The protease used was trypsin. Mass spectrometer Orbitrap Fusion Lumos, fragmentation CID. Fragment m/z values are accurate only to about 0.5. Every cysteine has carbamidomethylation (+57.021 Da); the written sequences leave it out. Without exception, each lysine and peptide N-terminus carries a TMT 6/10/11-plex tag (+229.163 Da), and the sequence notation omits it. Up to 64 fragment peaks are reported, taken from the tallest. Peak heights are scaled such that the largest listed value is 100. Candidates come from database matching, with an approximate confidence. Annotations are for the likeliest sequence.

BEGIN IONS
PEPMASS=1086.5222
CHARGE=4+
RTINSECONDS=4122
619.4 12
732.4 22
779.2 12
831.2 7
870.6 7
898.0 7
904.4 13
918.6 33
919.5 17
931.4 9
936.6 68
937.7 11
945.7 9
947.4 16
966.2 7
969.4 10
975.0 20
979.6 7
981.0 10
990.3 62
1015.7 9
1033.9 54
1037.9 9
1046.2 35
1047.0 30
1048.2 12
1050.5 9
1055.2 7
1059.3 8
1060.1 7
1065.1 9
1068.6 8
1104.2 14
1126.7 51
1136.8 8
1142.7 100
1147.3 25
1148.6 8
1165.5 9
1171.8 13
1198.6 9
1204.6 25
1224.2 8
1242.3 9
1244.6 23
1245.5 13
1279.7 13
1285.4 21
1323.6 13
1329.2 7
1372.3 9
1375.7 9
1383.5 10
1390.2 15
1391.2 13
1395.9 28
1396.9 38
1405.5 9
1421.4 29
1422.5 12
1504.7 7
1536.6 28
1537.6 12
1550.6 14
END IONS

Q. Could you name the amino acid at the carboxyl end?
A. K, lysine.

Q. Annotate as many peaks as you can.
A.
* 619.4 = y3
* 732.4 = y4
* 870.6 = b17³⁺
* 904.4 = b6
* 918.6 = y6
* 919.5 = y6 13C
* 936.6 = y18³⁺
* 947.4 = b13²⁺ or b19³⁺
* 975.0 = y19³⁺
* 990.3 = b20³⁺
* 1033.9 = b21³⁺
* 1104.2 = y15²⁺
* 1126.7 = b16²⁺
* 1142.7 = b24³⁺
* 1147.3 = y24³⁺ or y8
* 1171.8 = b25³⁺
* 1224.2 = y26³⁺
* 1244.6 = y9
* 1245.5 = y9 13C
* 1285.4 = b28³⁺
* 1329.2 = y29³⁺
* 1375.7 = y10
* 1421.4 = b11
* 1422.5 = b11 13C
* 1504.7 = y11
* 1536.6 = b12
* 1537.6 = b12 13C
* 1550.6 = b21²⁺

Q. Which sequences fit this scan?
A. EGEETEGSEEDDKENDKTEEMPNDSVLENK
Chance of being right: 99%